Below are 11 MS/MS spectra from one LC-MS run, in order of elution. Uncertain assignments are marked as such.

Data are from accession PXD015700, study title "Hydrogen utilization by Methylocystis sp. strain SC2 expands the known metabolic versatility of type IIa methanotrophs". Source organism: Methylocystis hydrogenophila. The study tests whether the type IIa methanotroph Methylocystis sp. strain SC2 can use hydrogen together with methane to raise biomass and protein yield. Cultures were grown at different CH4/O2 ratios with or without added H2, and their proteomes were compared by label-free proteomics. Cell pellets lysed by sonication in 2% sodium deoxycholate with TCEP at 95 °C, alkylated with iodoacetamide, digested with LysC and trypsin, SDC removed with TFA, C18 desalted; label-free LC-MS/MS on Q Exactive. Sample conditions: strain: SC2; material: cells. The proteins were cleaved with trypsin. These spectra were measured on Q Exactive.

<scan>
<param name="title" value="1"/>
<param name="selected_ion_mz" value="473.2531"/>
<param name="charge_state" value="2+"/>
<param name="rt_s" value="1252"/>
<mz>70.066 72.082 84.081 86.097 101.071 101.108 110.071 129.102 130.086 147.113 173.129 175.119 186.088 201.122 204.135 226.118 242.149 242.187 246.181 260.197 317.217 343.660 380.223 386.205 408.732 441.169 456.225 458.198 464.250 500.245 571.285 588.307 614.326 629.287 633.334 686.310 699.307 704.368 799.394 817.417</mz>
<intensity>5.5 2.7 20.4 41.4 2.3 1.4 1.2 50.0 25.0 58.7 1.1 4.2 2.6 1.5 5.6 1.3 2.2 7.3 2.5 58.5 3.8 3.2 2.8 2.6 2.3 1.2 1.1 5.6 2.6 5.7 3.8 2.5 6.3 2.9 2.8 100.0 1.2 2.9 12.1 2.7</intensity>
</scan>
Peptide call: ADRDLDIK
Probability correct: 80%
Neutral mass: 944.492 Da
What each peak is:
* 84.081 = imm(K-17)
* 86.097 = imm(L/I)
* 101.108 = imm(K)
* 129.102 = y1-18
* 130.086 = y1-17
* 147.113 = y1
* 242.187 = y2-18
* 260.197 = y2
* 343.660 = b6^2
* 380.223 = y6^2
* 441.169 = b4-17
* 458.198 = b4
* 464.250 = precursor-18^2
* 500.245 = internal-DRDL
* 571.285 = b5
* 686.310 = b6
* 799.394 = b7

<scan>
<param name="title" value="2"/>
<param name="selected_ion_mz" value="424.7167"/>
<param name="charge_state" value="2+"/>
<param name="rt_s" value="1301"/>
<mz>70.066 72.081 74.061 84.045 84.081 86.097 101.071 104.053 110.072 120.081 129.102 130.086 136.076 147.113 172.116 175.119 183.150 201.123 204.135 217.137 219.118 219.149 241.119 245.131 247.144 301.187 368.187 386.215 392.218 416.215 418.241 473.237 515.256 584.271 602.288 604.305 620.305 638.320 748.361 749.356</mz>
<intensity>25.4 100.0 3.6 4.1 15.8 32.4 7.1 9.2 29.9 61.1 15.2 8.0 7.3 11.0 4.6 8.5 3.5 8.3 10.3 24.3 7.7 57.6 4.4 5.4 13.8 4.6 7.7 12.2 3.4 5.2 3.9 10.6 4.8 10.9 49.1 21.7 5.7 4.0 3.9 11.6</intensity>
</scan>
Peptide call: VFSEGGPR
Probability correct: 90%
Molecular formula: C37H57N11O12; Precursor error: +0.0 ppm; Bonds covered: 5 of 7; Neutral mass: 847.419 Da
What each peak is:
* 70.066 = imm(P)
* 72.081 = imm(V)
* 84.045 = imm(E-18)
* 120.081 = imm(F)
* 175.119 = y1
* 219.149 = a2
* 247.144 = b2
* 386.215 = y4
* 515.256 = y5
* 602.288 = y6
* 749.356 = y7

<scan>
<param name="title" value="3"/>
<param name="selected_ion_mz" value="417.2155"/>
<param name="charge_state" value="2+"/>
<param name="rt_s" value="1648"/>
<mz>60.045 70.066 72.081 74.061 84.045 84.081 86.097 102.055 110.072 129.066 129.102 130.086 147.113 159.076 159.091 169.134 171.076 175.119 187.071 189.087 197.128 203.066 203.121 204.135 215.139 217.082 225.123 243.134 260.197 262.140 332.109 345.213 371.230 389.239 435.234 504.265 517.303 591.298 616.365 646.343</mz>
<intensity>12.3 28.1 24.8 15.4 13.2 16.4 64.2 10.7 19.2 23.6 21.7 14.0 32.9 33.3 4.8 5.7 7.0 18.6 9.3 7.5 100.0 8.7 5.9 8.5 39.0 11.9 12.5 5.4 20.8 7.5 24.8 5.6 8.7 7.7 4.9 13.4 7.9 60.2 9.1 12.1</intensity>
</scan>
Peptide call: unknown
Neutral mass: 832.416 Da

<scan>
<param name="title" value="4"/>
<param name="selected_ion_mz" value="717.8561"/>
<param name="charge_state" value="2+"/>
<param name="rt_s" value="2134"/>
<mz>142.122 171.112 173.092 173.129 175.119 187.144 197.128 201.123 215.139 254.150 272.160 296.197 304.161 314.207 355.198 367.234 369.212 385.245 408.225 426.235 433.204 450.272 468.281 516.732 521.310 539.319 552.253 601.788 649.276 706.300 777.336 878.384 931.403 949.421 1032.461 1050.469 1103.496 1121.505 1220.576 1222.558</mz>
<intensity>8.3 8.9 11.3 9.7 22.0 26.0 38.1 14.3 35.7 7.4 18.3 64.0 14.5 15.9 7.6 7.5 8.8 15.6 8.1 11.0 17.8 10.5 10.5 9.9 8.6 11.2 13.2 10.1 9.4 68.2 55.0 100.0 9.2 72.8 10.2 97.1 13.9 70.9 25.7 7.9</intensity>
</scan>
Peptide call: unidentified
Neutral mass: 1433.698 Da

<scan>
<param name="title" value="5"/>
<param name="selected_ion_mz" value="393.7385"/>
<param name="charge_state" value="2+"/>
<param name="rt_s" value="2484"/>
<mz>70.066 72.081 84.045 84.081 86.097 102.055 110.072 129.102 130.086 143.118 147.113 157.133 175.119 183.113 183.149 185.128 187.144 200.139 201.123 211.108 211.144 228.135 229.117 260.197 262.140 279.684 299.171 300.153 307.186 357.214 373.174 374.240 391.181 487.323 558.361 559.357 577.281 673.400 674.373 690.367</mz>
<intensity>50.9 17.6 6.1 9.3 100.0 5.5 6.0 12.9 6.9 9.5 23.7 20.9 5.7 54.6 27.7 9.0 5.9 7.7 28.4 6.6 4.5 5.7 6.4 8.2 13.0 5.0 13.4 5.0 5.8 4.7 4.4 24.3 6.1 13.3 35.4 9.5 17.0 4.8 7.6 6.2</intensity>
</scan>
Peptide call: EVAINIK
Probability correct: 90%
Molecular formula: C35H63N9O11; Precursor error: -2.9 ppm; Bonds covered: 5 of 6; Neutral mass: 785.462 Da
What each peak is:
* 72.081 = imm(V)
* 84.045 = imm(E-18)
* 84.081 = imm(K-17)
* 86.097 = imm(L/I)
* 102.055 = a1
* 129.102 = y1-18
* 130.086 = y1-17
* 147.113 = y1
* 157.133 = internal-AI-28
* 185.128 = internal-AI
* 200.139 = internal-IN-28
* 201.123 = a2
* 211.108 = b2-18
* 228.135 = internal-IN
* 229.117 = b2
* 260.197 = y2
* 279.684 = y5^2
* 299.171 = internal-AIN
* 300.153 = b3
* 357.214 = y3-17
* 374.240 = y3
* 487.323 = y4
* 558.361 = y5

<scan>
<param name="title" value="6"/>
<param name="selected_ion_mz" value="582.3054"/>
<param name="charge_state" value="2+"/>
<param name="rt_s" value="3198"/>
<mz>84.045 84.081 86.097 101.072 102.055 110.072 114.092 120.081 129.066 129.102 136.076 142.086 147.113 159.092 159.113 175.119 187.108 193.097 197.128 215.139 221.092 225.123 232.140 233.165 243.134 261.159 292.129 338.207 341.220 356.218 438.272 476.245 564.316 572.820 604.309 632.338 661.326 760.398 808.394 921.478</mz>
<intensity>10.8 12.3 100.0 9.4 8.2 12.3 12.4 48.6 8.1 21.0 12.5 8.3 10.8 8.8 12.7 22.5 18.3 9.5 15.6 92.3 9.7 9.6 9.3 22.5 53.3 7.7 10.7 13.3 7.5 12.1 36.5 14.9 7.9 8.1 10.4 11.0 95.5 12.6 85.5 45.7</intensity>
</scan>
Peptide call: unassigned
Neutral mass: 1162.596 Da

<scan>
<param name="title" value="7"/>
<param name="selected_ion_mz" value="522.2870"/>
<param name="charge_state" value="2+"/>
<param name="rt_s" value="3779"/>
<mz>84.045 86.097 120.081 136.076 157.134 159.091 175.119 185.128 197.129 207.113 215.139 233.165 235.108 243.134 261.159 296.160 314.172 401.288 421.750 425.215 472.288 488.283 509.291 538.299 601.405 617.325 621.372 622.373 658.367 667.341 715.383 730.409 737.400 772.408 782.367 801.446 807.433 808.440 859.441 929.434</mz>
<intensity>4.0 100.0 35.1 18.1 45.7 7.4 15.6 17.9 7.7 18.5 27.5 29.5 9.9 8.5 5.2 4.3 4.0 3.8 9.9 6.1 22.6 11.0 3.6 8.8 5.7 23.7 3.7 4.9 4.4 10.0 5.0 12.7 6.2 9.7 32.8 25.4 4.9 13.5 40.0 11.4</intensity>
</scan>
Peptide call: ALSGGWPLSR
Probability correct: 90%
Molecular formula: C47H74N14O13; Precursor error: +3.3 ppm; Bonds covered: 6 of 9; Protein match: Transcription antitermination protein NusB (nusB, A0ABX6EKX7); Neutral mass: 1042.559 Da
What each peak is:
* 86.097 = imm(L/I)
* 157.134 = a2
* 159.091 = imm(W)
* 175.119 = y1
* 185.128 = b2
* 472.288 = y4
* 658.367 = y5
* 715.383 = y6
* 772.408 = y7
* 859.441 = y8
Probably co-isolated: LFDELSYR (2+), giving b2 261.159, y3 425.215, y4 538.299, y5 667.341, y6 782.367, y7 929.434

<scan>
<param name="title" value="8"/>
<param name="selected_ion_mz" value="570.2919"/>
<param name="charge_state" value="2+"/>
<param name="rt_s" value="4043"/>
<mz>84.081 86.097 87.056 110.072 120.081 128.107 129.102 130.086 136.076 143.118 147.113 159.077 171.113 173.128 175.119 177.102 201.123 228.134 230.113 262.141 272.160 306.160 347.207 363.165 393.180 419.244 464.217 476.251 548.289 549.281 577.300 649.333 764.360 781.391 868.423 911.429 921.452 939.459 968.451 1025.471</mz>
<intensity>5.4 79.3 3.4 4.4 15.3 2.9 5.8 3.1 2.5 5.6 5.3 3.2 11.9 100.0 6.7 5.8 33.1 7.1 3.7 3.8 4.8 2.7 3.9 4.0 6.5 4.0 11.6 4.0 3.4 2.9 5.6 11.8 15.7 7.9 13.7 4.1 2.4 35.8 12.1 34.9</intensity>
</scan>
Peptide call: no reliable match
Neutral mass: 1138.569 Da

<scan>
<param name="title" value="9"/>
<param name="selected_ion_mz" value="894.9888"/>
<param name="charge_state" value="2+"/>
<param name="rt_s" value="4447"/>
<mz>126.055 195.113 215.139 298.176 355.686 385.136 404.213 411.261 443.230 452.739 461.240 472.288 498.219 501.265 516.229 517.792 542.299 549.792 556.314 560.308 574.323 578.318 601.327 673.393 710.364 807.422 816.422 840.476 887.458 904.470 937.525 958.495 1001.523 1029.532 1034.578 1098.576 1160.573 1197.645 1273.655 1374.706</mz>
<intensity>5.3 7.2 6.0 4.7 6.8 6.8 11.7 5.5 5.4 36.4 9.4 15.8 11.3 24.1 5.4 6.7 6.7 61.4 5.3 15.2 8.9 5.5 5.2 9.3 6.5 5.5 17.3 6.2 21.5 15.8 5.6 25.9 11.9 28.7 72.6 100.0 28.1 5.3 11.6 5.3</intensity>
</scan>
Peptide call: no confident match
Neutral mass: 1787.963 Da

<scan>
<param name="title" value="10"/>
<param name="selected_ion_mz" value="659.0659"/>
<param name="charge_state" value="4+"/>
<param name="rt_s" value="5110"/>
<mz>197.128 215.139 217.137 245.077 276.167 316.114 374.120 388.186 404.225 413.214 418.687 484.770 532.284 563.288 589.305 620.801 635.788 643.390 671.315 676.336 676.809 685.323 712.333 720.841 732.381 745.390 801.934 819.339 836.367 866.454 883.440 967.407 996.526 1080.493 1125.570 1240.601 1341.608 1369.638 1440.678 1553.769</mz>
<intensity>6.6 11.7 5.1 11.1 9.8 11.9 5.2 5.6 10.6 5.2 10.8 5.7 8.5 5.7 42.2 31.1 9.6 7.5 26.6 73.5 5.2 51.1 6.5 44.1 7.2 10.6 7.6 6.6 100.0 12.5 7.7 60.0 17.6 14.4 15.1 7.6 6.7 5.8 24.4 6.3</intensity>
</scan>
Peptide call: none found
Neutral mass: 2632.234 Da

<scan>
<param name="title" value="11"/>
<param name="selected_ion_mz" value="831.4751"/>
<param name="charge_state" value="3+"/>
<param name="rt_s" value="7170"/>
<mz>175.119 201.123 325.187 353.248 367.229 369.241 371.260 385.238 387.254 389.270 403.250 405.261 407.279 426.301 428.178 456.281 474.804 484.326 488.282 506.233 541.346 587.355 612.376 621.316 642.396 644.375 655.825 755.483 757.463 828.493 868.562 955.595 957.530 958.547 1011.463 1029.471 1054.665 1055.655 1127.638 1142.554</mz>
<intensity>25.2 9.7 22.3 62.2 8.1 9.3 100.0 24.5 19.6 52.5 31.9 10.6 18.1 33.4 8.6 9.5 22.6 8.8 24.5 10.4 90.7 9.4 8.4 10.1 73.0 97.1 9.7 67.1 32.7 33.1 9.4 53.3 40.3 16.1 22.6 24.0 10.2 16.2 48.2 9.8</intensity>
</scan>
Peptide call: unidentified
Neutral mass: 2491.403 Da